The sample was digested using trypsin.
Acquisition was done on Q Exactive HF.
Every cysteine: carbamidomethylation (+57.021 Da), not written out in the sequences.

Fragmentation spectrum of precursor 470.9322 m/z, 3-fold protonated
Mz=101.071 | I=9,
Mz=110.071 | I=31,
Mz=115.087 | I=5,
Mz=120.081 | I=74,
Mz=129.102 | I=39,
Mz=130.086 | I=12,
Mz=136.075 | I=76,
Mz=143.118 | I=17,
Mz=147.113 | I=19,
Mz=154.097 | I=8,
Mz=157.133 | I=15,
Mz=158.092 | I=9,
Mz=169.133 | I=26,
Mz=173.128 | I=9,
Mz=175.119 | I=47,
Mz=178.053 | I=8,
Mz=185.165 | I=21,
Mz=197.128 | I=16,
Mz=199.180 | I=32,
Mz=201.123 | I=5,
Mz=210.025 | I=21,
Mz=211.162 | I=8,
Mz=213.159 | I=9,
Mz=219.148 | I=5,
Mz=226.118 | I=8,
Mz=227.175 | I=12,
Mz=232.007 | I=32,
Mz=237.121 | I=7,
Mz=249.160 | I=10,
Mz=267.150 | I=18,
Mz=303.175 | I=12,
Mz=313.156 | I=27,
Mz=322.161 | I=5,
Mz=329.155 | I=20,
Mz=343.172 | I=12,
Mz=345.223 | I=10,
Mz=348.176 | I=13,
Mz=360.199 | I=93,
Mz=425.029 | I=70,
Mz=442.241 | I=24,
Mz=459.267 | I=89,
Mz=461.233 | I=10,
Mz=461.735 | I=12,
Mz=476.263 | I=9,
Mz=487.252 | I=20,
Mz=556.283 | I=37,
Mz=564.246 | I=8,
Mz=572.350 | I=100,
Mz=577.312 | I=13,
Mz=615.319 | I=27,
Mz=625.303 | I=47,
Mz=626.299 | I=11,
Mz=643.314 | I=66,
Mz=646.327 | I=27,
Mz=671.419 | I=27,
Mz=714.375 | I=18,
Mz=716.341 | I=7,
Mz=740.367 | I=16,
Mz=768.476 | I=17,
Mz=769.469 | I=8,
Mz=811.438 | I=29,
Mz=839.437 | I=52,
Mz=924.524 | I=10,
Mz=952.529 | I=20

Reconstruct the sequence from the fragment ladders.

Precursor m/z 470.9322, charge 3+, neutral mass 1409.775 Da.

Beginning at water plus a proton (19.018), read the y ions from the C-terminus:
y1 175.119: +156.101 = R
y? 303.175: +128.056 = tentatively Q, or A + G, order unknown
y? 360.199: +57.024 = G
y? 459.267: +99.068 = V
y? 572.350: +113.083 = L/I
y? 671.419: +99.069 = V
y? 768.476: +97.057 = P
Gap between the last y ion and the whole peptide (MH+): 642.31 = unidentified residues

b fragments, read from the N-terminus, starting with one proton (1.007):
b? 329.155: +328.148 = unidentified residues
b? 442.241: +113.086 = L/I
b? 556.283: +114.042 = N
b? 643.314: +87.031 = S
b? 740.367: +97.053 = P
b? 839.437: +99.070 = V
b? 952.529: +113.092 = L/I

Result: [gap 328.148]LNSPVLVG[gap 128.056]R, incomplete where a mass is shown. L = Leu or Ile.

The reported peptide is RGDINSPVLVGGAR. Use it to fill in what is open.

328.148: RGD, 328.150 by calculation
128.056: GA, 128.059 by calculation
The whole peptide comes to 1409.774 Da, against 1409.775 measured.

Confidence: firm, 99%
What each peak is: 158.092 -> y1-NH3 | 169.133 -> internal PV-CO | 175.119 -> y1 | 185.165 -> internal VL-CO | 197.128 -> internal PV | 213.159 -> internal VL | 303.175 -> y3 | 313.156 -> b6-H2O++ | 322.161 -> b6++ | 329.155 -> b3 | 343.172 -> y4-NH3 | 360.199 -> y4 | 442.241 -> b4 | 459.267 -> y5 | 556.283 -> b5 | 572.350 -> y6 | 615.319 -> a6 | 625.303 -> b6-H2O | 643.314 -> b6 | 671.419 -> y7 | 740.367 -> b7 | 768.476 -> y8 | 811.438 -> a8 | 839.437 -> b8 | 924.524 -> a9 | 952.529 -> b9